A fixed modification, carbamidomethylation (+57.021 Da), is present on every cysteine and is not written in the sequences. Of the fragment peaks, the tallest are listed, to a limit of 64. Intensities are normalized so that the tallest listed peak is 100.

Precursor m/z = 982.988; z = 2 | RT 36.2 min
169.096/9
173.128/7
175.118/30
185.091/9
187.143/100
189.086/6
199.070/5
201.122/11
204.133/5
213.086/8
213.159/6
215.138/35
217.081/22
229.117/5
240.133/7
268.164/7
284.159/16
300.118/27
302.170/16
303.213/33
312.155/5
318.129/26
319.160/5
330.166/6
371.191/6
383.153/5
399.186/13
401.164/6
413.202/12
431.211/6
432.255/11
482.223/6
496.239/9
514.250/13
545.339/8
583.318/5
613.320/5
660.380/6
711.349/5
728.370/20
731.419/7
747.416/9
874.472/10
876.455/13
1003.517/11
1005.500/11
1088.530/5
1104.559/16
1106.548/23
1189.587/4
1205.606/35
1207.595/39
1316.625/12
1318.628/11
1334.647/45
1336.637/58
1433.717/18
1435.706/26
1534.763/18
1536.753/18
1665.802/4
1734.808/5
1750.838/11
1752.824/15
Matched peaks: a2 = 187.14 | y10 = 1334.65 | y9 = 1205.61 | b2 = 215.14 | y2 = 303.21 | y1 = 175.12 | int. SET-18 = 300.12 | int. SET = 318.13 | int. SE = 217.08 | y12 = 1534.76 | y11 = 1433.72 | y8 = 1104.56 | b3-18 = 284.16 | b3 = 302.17 | b5-18 = 514.25 | y10-18 = 1316.63 | b4-18 = 413.20 | y3 = 432.26 | y14 = 1750.84 | int. IS = 201.12 | y7 = 1003.52 | y6 = 874.47 | y4 = 545.34 | y5 = 731.42 | int. IS-28 = 173.13 | int. ISE = 330.17 | int. SE-28 = 189.09 | b4 = 431.21 | int. SE-18 = 199.07 | int. VE = 229.12 | int. ISE-18 = 312.16 | b6-18 = 613.32
What it could be: {"TISETVETTEE(me)WIEKR": "85%"}
PTMs: methylation on E11 | Chemical formula: C85H137N21O32 | Calculated mass: 1963.9739 Da | From protein: Beta-ketoacyl-[acyl-carrier-protein] synthase III (fabH, A5FEX0) | Protein positions: 21-36 | Species: Flavobacterium johnsoniae | Order taken from the database: T1-I2

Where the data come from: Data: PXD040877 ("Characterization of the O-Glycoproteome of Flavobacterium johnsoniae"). Material from Flavobacterium johnsoniae UW101 was analysed. Experimental condition: strain: UW101; material: soluble fraction; extract: SDS-PAGE gel bands, trypsin digest. Digested with trypsin. Instrument for these spectra: Orbitrap Fusion Lumos.